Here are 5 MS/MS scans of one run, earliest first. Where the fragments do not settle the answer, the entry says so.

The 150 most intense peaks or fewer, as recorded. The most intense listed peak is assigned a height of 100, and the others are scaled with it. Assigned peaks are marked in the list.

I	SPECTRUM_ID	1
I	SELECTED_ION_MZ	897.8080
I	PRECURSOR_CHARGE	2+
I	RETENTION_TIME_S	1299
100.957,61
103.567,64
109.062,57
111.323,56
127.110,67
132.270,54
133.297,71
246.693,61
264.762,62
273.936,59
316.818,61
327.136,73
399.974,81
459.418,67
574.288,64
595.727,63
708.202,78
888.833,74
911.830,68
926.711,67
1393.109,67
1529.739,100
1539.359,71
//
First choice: not identified

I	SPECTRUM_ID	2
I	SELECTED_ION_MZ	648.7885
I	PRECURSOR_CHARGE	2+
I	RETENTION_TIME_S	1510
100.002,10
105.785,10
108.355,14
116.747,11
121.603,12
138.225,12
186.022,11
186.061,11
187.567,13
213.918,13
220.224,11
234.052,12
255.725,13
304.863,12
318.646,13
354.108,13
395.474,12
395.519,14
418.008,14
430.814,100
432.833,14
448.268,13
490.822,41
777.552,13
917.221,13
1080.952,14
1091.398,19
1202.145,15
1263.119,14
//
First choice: no confident match

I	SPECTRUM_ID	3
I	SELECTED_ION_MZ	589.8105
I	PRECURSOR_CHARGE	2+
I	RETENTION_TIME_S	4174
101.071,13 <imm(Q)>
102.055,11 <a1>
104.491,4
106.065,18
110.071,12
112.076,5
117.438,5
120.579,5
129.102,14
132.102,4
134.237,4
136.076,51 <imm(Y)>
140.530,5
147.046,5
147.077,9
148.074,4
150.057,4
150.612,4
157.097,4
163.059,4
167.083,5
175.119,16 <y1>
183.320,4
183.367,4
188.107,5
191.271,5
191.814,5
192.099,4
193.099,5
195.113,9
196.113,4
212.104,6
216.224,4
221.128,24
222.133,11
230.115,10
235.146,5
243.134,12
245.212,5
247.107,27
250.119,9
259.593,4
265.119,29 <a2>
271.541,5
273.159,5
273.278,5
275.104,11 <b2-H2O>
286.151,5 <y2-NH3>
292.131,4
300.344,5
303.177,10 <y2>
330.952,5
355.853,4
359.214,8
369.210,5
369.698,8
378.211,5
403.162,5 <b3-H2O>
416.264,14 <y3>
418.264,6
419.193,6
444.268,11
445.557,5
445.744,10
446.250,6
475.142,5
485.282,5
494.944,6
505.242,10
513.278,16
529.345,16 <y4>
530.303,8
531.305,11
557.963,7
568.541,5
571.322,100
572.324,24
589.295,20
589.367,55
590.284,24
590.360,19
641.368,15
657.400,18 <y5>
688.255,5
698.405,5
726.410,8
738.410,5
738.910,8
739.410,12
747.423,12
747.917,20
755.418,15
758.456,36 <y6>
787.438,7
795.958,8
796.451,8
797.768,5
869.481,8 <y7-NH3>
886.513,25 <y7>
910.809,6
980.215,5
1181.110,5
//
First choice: EYQTQLIQR, probability 0.99
Chemical formula: C51H83N15O17; Monoisotopic mass: 1177.6091 Da; Matched intensity: 24%; Bonds covered: 7 of 8; Organism: Homo sapiens; Stretches of unproven order: E1-Y2

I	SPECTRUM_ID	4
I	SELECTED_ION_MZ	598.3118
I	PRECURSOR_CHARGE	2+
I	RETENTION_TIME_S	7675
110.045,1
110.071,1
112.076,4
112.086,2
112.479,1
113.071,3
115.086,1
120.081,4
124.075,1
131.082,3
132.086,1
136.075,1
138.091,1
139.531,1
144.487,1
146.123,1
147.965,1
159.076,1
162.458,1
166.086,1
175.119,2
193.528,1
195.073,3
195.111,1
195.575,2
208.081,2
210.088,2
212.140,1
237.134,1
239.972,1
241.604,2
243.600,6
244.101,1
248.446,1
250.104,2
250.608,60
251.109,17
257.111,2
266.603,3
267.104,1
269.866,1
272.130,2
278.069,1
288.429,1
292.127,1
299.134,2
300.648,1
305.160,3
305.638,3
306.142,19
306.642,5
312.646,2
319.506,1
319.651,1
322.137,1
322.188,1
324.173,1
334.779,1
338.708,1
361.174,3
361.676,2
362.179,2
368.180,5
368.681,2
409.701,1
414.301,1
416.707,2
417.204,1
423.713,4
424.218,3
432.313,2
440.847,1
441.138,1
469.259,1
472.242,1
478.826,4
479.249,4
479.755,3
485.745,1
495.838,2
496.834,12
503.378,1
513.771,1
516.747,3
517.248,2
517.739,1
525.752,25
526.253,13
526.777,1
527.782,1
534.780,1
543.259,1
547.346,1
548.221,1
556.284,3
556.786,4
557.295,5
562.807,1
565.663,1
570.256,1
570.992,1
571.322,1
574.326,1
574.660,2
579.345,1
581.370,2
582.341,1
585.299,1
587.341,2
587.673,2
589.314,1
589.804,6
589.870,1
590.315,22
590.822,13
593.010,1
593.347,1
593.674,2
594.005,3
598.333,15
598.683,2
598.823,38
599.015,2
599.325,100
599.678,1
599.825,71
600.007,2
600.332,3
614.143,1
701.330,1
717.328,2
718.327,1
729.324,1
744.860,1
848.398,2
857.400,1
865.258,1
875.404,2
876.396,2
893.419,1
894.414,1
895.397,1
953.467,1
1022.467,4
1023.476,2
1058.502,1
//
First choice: unassigned

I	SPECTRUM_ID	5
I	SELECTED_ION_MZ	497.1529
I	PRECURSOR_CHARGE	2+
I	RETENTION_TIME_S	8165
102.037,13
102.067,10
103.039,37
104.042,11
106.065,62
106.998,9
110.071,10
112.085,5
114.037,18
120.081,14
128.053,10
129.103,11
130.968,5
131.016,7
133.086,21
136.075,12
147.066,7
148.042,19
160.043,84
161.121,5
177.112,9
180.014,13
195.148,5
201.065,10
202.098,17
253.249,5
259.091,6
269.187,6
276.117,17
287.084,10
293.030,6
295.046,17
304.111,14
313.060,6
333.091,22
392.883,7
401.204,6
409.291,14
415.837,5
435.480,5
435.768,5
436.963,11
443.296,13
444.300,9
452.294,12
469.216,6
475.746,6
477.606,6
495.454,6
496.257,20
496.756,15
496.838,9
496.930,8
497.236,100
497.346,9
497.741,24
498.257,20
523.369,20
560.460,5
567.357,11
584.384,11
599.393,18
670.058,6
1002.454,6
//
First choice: none found

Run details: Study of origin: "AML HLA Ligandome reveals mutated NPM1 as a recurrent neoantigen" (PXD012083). The material is from Homo sapiens. Sample details: material: peripheral blood mononuclear cells; clinical group: acute myeloid leukemia; extract: HLA-bound peptides (immunoprecipitation). Which protease was used? None; the peptides were measured undigested. The experiment used HCD for fragmentation.